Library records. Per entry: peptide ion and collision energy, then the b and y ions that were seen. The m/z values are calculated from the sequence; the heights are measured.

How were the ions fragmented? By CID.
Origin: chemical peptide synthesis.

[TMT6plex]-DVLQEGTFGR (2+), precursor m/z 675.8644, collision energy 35
    (232.140, 2%) "y2"
    (345.197, 56%) "b1"
    (379.209, 4%) "y3"
    (444.266, 35%) "b2"
    (480.257, 3%) "y4"
    (537.278, 100%) "y5"
    (557.350, 41%) "b3"
    (685.408, 35%) "b4"
    (794.379, 23%) "y7"
    (814.451, 74%) "b5"
    (871.472, 15%) "b6"
    (907.463, 38%) "y8"
    (972.520, 23%) "b7"
    (1006.532, 48%) "y9"
    (1119.588, 8%) "b8"
    (1176.610, 12%) "b9"

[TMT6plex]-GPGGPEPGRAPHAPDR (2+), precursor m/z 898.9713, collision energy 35
    (287.192, 2%) "b1"
    (387.199, 3%) "y3"
    (441.266, 3%) "b3"
    (458.236, 4%) "y4"
    (498.287, 4%) "b4"
    (517.783, 2%) "b9++"
    (537.284, 1%) "y10++"
    (650.331, 3%) "y12++"
    (670.357, 5%) "b12++"
    (678.842, 7%) "y13++"
    (692.347, 8%) "y6"
    (705.876, 13%) "b13++"
    (707.353, 2%) "y14++"
    (724.383, 43%) "b6"
    (754.402, 2%) "b14++"
    (755.879, 6%) "y15++"
    (763.385, 7%) "y7"
    (811.915, 100%) "b15++"
    (821.435, 11%) "b7"
    (878.457, 11%) "b8"
    (1034.558, 3%) "b9"
    (1073.560, 15%) "y10"
    (1105.595, 6%) "b10"
    (1299.655, 2%) "y12"
    (1339.707, 3%) "b12"
    (1410.744, 9%) "b13"
    (1622.824, 60%) "b15"

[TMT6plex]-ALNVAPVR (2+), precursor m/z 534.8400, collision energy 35
    (175.119, 22%) "y1"
    (274.187, 2%) "y2"
    (301.207, 21%) "b1"
    (371.240, 12%) "y3"
    (414.291, 16%) "b2"
    (442.277, 14%) "y4"
    (528.334, 22%) "b3"
    (541.346, 6%) "y5"
    (627.403, 37%) "b4"
    (655.389, 23%) "y6"
    (698.440, 100%) "b5"
    (768.473, 29%) "y7"
    (795.493, 7%) "b6"
    (894.561, 36%) "b7"

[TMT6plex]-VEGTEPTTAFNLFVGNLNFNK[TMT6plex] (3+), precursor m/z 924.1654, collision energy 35
    (329.239, 4%) "b1"
    (376.276, 20%) "y1"
    (458.281, 2%) "b2"
    (490.319, 15%) "y2"
    (515.303, 2%) "b3"
    (518.293, 2%) "y7++"
    (567.827, 3%) "y8++"
    (616.350, 3%) "b4"
    (637.387, 11%) "y3"
    (641.361, 6%) "y9++"
    (697.903, 4%) "y10++"
    (745.393, 100%) "b5"
    (751.430, 30%) "y4"
    (754.925, 5%) "y11++"
    (828.459, 6%) "y12++"
    (842.446, 3%) "b6"
    (864.514, 9%) "y5"
    (914.501, 1%) "y14++"
    (943.493, 3%) "b7"
    (965.025, 1%) "y15++"
    (978.557, 11%) "y6"
    (1013.552, 5%) "y16++"
    (1035.578, 33%) "y7"
    (1044.541, 4%) "b8"
    (1078.073, 3%) "y17++"
    (1115.578, 8%) "b9"
    (1128.597, 2%) "y18++"
    (1134.647, 11%) "y8"
    (1221.629, 6%) "y20++"
    (1262.647, 8%) "b10"
    (1281.715, 5%) "y9"
    (1376.690, 2%) "b11"
    (1394.799, 1%) "y10"
    (1489.774, 4%) "b12"
    (1636.842, 2%) "b13"
    (1735.910, 4%) "b14"

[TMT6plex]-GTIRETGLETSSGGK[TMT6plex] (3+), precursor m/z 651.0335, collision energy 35
    (245.663, 3%) "y3++"
    (289.179, 7%) "y4++"
    (329.216, 10%) "b4++"
    (376.276, 20%) "y1"
    (388.239, 23%) "b2"
    (393.737, 10%) "b5++"
    (433.297, 27%) "y2"
    (444.261, 7%) "b6++"
    (447.740, 3%) "y7++"
    (472.772, 10%) "b7++"
    (490.319, 50%) "y3"
    (501.323, 20%) "b3"
    (504.282, 3%) "y8++"
    (529.314, 30%) "b8++"
    (532.793, 7%) "y9++"
    (577.351, 63%) "y4"
    (583.317, 7%) "y10++"
    (593.835, 100%) "b9++"
    (644.359, 20%) "b10++"
    (657.424, 7%) "b4"
    (664.383, 60%) "y5"
    (687.875, 40%) "b11++"
    (731.391, 37%) "b12++"
    (759.902, 20%) "b13++"
    (765.430, 47%) "y6"
    (782.431, 13%) "y13++"
    (786.467, 7%) "b5"
    (788.412, 17%) "b14++"
    (832.954, 17%) "y14++"
    (894.473, 10%) "y7"
    (1057.620, 3%) "b8"
    (1064.578, 7%) "y9"
    (1186.663, 7%) "b9"
    (1294.669, 3%) "y11"

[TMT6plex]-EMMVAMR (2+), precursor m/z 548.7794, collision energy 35
    (175.119, 25%) "y1"
    (306.159, 2%) "y2"
    (359.213, 19%) "b1"
    (377.197, 11%) "y3"
    (476.265, 9%) "y4"
    (490.253, 14%) "b2"
    (607.305, 12%) "y5"
    (621.294, 36%) "b3"
    (720.362, 79%) "b4"
    (738.346, 37%) "y6"
    (791.399, 100%) "b5"
    (922.440, 48%) "b6"

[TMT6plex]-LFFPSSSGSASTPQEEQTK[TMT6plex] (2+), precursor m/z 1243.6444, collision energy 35
    (376.276, 7%) "y1"
    (477.323, 10%) "y2"
    (490.323, 39%) "b2"
    (605.382, 15%) "y3"
    (637.391, 65%) "b3"
    (638.833, 1%) "y9++"
    (717.867, 4%) "y11++"
    (734.444, 16%) "b4"
    (789.894, 2%) "y13++"
    (821.476, 9%) "b5"
    (863.467, 11%) "y5"
    (876.926, 2%) "y15++"
    (908.508, 7%) "b6"
    (925.452, 8%) "y16++"
    (991.526, 3%) "y6"
    (995.540, 10%) "b7"
    (998.987, 4%) "y17++"
    (1052.561, 7%) "b8"
    (1072.521, 3%) "y18++"
    (1088.578, 100%) "y7"
    (1139.593, 11%) "b9"
    (1189.626, 53%) "y8"
    (1210.631, 23%) "b10"
    (1276.658, 27%) "y9"
    (1297.663, 16%) "b11"
    (1347.695, 13%) "y10"
    (1398.710, 38%) "b12"
    (1434.727, 9%) "y11"
    (1491.749, 16%) "y12"
    (1578.781, 18%) "y13"
    (1623.822, 6%) "b14"
    (1665.813, 10%) "y14"
    (1752.864, 17%) "b15"
    (1849.898, 72%) "y16"
    (1881.907, 7%) "b16"
    (1996.966, 12%) "y17"